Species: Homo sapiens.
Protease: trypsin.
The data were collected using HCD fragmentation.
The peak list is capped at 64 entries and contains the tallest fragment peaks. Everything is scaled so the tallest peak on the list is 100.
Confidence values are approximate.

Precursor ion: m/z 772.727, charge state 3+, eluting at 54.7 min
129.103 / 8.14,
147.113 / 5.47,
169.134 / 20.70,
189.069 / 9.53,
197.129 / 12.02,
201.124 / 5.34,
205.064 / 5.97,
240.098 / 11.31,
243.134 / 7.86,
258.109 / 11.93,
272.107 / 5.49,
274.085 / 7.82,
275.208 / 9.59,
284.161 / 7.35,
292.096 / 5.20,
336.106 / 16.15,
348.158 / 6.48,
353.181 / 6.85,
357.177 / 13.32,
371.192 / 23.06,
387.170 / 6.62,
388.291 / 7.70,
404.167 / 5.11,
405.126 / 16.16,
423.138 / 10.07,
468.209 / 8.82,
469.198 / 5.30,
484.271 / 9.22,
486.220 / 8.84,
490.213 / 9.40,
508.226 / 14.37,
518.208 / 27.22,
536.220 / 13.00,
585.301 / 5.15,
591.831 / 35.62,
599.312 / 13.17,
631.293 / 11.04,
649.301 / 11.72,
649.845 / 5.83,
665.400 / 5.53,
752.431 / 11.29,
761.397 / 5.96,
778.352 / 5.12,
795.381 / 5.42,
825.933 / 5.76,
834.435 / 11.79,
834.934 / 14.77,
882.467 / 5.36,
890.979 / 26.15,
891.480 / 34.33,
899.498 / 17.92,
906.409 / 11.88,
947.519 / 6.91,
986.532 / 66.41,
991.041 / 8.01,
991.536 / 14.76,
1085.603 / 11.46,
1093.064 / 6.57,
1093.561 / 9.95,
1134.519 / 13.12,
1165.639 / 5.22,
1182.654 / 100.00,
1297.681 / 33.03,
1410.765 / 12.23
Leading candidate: M[+15.9949]GMSIIEQLDPVSFSNYLKK (confidence 0.55); MGM[+15.9949]SIIEQLDPVSFSNYLKK (confidence 0.45)
These differ only in where the modification sits.
Species: Homo sapiens | Measured neutral mass: 2315.159 Da
Interpreted peaks (top candidate):
m/z 129.10: y1-H2O
m/z 147.11: y1
m/z 169.13: PV-CO internal
m/z 189.07: GM internal
m/z 197.13: PV internal
m/z 201.12: SI internal
m/z 205.06: b2
m/z 240.10: EQ-H2O internal
m/z 243.13: IE internal
m/z 258.11: EQ internal
m/z 272.11: b3-CH4SO
m/z 275.21: y2
m/z 284.16: PVS internal
m/z 336.11: b3
m/z 353.18: IEQ-H2O internal
m/z 357.18: QLD internal
m/z 371.19: IEQ internal
m/z 388.29: y3
m/z 405.13: b4-H2O
m/z 423.14: b4
m/z 486.22: EQLD internal
m/z 508.23: a5
m/z 518.21: b5-H2O
m/z 536.22: b5
m/z 591.83: y10 2+
m/z 631.29: b6-H2O
m/z 649.30: b6
m/z 665.40: y5
m/z 752.43: y6
m/z 761.40: y13-NH3 2+
m/z 778.35: b7
m/z 834.44: y14 2+
m/z 834.93: y14 2+ M+1
m/z 882.47: y7-NH3
m/z 890.98: y15 2+
m/z 891.48: y15 2+ M+1
m/z 899.50: y7
m/z 906.41: b8
m/z 947.52: y16 2+
m/z 986.53: y8
m/z 991.04: y17 2+
m/z 991.54: y17 2+ M+1
m/z 1085.60: y9
m/z 1134.52: b10
m/z 1182.65: y10
m/z 1297.68: y11
m/z 1410.77: y12